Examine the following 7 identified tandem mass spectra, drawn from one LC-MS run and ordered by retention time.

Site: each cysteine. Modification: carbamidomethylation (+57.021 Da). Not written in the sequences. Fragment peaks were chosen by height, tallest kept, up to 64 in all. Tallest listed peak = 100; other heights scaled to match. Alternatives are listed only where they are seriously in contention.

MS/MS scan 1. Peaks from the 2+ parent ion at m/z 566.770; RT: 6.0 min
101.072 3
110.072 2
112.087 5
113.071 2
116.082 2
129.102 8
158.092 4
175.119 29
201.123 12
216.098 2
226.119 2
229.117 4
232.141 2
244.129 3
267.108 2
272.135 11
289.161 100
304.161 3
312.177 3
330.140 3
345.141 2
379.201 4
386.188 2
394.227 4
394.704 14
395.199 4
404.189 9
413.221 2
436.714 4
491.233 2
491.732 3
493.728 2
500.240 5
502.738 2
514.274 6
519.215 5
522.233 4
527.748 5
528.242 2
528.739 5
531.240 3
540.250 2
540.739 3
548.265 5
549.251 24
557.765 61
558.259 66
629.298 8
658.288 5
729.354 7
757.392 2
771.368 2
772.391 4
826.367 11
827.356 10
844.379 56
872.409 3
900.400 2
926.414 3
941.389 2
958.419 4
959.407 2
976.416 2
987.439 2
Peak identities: 175.119 is y1 +R, 289.161 is y2 +N, 404.189 is y3 +D, 519.215 is y4 +D, 394.704 is y6 2+ +IR, 502.738 is y8 2+ +SE, 216.098 is b2 +QS, 345.141 is b3 +E, 729.354 is b6 +IRD, 844.379 is b7 +D, 958.419 is b8 +N, 158.092 is y1-NH3, 272.135 is y2-NH3, 658.288 is y5-NH3, 771.368 is y6-NH3, 386.188 is y6-NH3 2+, 987.439 is y8-NH3, 826.367 is b7-H2O, 827.356 is b7-NH3, 941.389 is b8-NH3, 101.072 is a1, 557.765 is precursor-H2O 2+, 558.259 is precursor-NH3 2+, 112.087 is R-NH3 immonium
Peptide: QSEIRDDNR 0.99

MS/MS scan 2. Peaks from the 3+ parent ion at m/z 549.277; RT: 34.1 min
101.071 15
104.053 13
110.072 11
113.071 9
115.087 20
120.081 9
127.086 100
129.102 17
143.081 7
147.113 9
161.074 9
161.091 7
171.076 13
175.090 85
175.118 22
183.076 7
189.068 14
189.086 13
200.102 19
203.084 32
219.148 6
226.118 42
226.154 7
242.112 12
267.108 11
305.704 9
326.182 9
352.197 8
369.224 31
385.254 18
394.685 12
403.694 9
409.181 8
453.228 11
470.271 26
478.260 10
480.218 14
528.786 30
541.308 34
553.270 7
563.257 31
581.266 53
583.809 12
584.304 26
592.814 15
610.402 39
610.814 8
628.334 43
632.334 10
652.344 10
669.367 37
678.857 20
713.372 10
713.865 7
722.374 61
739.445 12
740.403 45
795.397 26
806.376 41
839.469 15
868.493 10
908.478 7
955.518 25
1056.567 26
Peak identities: 175.118 is y1 +R, 385.254 is y3 +PL, 610.402 is y5 +PK, 305.704 is y5 2+, 739.445 is y6 +E, 868.493 is y7 +E, 955.518 is y8 +S, 478.260 is y8 2+, 1056.567 is y9 +T, 528.786 is y9 2+, 592.814 is y10 2+ +Q, 628.334 is y11 2+ +A, 678.857 is y12 2+ +T, 722.374 is y13 2+ +S, 203.084 is b2 +AM, 583.809 is y10-H2O 2+, 584.304 is y10-NH3 2+, 713.372 is y13-H2O 2+, 713.865 is y13-NH3 2+, 175.090 is a2, 101.071 is Q immonium, 104.053 is M immonium
Peptide: AMSTAQTSEEPKPLR 0.99
Looks chimeric with: HEAAATPQVAQATPPR/3 at m/z 548.95, with 267.108 is b2, 369.224 is y3, 409.181 is b4, 470.271 is y4, 480.218 is b5, 541.308 is y5, 581.266 is b6, 669.367 is y6, 740.403 is y7, 806.376 is b8, 839.469 is y8

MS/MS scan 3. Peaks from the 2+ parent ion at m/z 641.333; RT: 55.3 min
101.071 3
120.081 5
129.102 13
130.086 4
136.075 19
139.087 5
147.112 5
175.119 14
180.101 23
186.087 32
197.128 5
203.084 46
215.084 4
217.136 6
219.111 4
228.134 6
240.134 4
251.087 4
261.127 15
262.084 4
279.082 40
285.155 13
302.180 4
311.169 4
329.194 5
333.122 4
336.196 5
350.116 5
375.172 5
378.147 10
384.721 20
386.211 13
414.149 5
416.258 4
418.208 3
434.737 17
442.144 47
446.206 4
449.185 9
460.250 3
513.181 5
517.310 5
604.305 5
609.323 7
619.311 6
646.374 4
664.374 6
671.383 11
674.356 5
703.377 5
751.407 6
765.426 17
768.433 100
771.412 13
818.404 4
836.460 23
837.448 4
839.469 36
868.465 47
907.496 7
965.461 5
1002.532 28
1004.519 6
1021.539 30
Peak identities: 175.119 is y1 +R, 416.258 is y3 +IQ, 517.310 is y4 +T, 664.374 is y5 +F, 765.426 is y6 +T, 836.460 is y7 +A, 907.496 is y8 +A, 1021.539 is y9 +N, 261.127 is b2 +IM[Oxidation], 375.172 is b3 +N, 446.206 is b4 +A, 646.374 is y5-H2O, 1004.519 is y9-NH3, 197.128 is b2-CH4SO, 311.169 is b3-CH4SO, 418.208 is a4, 101.071 is Q immonium, 120.081 is F immonium
Peptide: IM[Oxidation]NAATFTIQR 0.99
Looks chimeric with: ANVQPPPFTPGR/2 at m/z 640.84, with 186.087 is b2, 285.155 is b3, 329.194 is y3, 771.412 is y7, 868.465 is y8

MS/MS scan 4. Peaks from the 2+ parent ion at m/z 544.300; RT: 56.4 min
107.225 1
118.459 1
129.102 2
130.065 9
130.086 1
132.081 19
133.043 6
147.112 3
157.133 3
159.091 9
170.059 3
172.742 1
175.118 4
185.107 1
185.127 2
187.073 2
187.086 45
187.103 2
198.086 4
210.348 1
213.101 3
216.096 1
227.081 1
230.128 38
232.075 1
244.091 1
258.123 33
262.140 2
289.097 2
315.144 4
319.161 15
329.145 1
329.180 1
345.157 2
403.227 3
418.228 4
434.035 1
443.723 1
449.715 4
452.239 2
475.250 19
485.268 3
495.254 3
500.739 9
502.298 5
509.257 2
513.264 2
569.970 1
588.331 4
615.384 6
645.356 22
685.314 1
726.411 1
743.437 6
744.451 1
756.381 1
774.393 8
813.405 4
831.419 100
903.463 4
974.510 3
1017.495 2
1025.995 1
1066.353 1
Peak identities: 175.118 is y1 +R, 403.227 is y3 +LD, 502.298 is y4 +V, 615.384 is y5 +I, 743.437 is y6 +Q, 903.463 is y7 +C, 452.239 is y7 2+, 974.510 is y8 +A, 185.127 is b2 +LA, 345.157 is b3 +C, 485.268 is y4-NH3, 726.411 is y6-NH3, 443.723 is y7-NH3 2+, 157.133 is a2, 133.043 is C(cam) immonium
Peptide: LACQIVLDR 0.90
Looks chimeric with: AWGEGLGVGDK/2 at m/z 544.77, with 147.112 is y1, 258.123 is b2, 262.140 is y2, 315.144 is b3, 319.161 is y3, 418.228 is y4, 475.250 is y5, 588.331 is y6, 645.356 is y7, 774.393 is y8, 831.419 is y9, 1017.495 is y10

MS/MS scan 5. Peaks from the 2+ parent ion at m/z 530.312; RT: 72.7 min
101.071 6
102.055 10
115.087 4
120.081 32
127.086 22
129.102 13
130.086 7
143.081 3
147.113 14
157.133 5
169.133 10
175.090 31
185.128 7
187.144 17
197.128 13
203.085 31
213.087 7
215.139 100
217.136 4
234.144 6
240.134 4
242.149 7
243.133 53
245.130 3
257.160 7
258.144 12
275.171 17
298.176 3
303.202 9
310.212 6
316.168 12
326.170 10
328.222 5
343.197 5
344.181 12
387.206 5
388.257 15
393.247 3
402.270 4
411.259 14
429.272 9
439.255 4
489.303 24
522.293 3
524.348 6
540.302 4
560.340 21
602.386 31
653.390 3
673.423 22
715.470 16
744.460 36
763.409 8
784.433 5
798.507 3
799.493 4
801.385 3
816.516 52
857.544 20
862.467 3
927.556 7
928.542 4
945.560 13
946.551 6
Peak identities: 147.113 is y1 +K, 303.202 is y3 +GV, 402.270 is y4 +V, 560.340 is y6 +GT, 673.423 is y7 +L, 744.460 is y8 +A, 857.544 is y9 +I, 429.272 is y9 2+, 203.085 is b2 +AM, 316.168 is b3 +I, 387.206 is b4 +A, 129.102 is y1-H2O, 130.086 is y1-NH3, 175.090 is a2, 240.134 is int(GTV-H2O), 242.149 is int(ALG), 258.144 is int(GTV), 343.197 is int(ALGT)
Peptide: AMIALGTVGVK 0.90
Looks chimeric with: LETLLTLQK/2 at m/z 529.83, with 243.133 is b2, 275.171 is y2, 344.181 is b3, 388.257 is y3, 489.303 is y4, 602.386 is y5, 715.470 is y6, 816.516 is y7, 945.560 is y8

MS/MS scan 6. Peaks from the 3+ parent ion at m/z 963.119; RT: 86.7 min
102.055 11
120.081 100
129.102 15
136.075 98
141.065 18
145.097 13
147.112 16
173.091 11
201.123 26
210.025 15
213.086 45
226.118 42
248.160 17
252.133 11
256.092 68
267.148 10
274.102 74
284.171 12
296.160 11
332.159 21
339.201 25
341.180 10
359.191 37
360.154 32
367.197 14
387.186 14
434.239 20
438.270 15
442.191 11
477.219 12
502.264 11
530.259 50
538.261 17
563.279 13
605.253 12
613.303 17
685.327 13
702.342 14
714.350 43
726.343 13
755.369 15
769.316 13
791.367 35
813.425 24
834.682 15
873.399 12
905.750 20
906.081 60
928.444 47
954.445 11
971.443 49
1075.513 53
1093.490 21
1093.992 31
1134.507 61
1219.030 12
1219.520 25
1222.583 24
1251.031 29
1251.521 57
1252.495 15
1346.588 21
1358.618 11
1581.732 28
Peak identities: 147.112 is y1 +K, 284.171 is y2 +H, 613.303 is y5 +NTN, 714.350 is y6 +T, 813.425 is y7 +V, 928.444 is y8 +D, 1075.513 is y9 +F, 538.261 is y9 2+, 1222.583 is y10 +F, 685.327 is y11 2+ +F, 1581.732 is y13 +PD, 791.367 is y13 2+, 1093.490 is y18 2+, 873.399 is y22 3+, 905.750 is y23 3+ +P, 173.091 is b2 +AT, 367.197 is b4 +PP, 702.342 is b7 +TAY, 129.102 is y1-H2O, 267.148 is y2-NH3, 252.133 is b3-H2O, 145.097 is a2, 339.201 is a4, 296.160 is int(TPP), 332.159 is int(AYP), 360.154 is int(PDF), 442.191 is int(PQSE), 530.259 is int(PPTAY), 605.253 is int(PQSEY), 769.316 is int(PDFFFD), 102.055 is E immonium, 120.081 is F immonium, 136.075 is Y immonium, 906.081 is y23 3+ M+1, 1093.992 is y18 2+ M+1
Peptide: ATPPTAYPQSEYPDFFFDVTNTNHK 0.90

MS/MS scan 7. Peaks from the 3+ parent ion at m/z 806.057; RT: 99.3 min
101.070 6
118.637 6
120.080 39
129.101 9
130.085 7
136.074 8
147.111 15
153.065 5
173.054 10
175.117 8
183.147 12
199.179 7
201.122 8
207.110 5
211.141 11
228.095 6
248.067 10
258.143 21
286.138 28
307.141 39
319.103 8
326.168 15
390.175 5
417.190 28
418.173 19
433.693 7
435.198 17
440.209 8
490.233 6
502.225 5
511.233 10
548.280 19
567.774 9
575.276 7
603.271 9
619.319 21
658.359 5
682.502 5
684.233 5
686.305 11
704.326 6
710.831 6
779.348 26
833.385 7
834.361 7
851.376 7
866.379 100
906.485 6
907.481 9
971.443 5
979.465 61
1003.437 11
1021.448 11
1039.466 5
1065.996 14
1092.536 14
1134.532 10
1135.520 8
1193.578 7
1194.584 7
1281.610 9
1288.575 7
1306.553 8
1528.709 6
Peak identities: 147.111 is y1 +K, 307.141 is y2 +C, 435.198 is y3 +Q, 548.280 is y4 +L, 619.319 is y5 +A, 779.348 is y6 +C, 390.175 is y6 2+, 866.379 is y7 +S, 433.693 is y7 2+, 979.465 is y8 +I, 490.233 is y8 2+, 1092.536 is y9 +L, 1065.996 is y18 2+, 173.054 is b2 +DG, 286.138 is b3 +L, 129.101 is y1-H2O, 130.085 is y1-NH3, 417.190 is y3-H2O, 418.173 is y3-NH3, 971.443 is b9-H2O, 258.143 is a3, 183.147 is int(LP-CO), 201.122 is int(IS), 211.141 is int(LP), 248.067 is int(SC), 319.103 is int(SCA), 326.168 is int(PLD), 440.209 is int(PLDN), 603.271 is int(PLDNY), 101.070 is Q immonium, 120.080 is F immonium, 136.074 is Y immonium
Peptide: DGLPLDNYTFSTLISCALQCK 0.99

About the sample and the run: The sample was taken from Marchantia polymorpha. Conditions of this sample: run type: fraction series; material: thallus with rhizoids; pooled conditions: Tak-1, Tak-2, Mpfer-1, Mpmri-1; extract: strong cation exchange fractionation; fraction: SCX fraction 7. Proteolysis was carried out with trypsin. Fragment spectra were generated by HCD and measured on Q Exactive Plus.